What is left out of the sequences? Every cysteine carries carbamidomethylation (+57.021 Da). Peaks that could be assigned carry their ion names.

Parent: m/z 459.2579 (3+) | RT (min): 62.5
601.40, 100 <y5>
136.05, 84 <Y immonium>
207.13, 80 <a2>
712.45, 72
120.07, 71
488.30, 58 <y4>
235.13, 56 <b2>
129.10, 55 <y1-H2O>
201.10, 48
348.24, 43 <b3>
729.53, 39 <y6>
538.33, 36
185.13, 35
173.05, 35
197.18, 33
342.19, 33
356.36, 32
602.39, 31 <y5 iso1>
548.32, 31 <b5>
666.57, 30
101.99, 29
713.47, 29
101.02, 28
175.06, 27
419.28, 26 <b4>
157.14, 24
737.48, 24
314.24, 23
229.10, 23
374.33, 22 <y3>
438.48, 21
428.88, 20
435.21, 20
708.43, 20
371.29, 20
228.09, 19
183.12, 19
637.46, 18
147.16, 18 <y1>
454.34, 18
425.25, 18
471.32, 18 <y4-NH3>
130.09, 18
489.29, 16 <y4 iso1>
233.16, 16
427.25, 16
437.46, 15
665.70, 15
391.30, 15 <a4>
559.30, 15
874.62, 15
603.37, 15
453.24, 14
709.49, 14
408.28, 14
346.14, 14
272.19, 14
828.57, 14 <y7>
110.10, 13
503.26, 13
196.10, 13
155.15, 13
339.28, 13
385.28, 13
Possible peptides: {"AYIAEVQLNNLK": "near certain, 99%"}
PTMs: none | Elemental formula: C62H102N16O19 | Monoisotopic mass: 1374.7507 Da | Precursor mass error: +0.8 ppm | Protein match: Uncharacterized protein (TGME49_291880, S8EXB5) | Observed mass: 1374.752 Da

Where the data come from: Taxon: Toxoplasma gondii. Protease: trypsin. Measurements were performed with Orbitrap Eclipse as the instrument. Fragment tolerance: 0.5 m/z.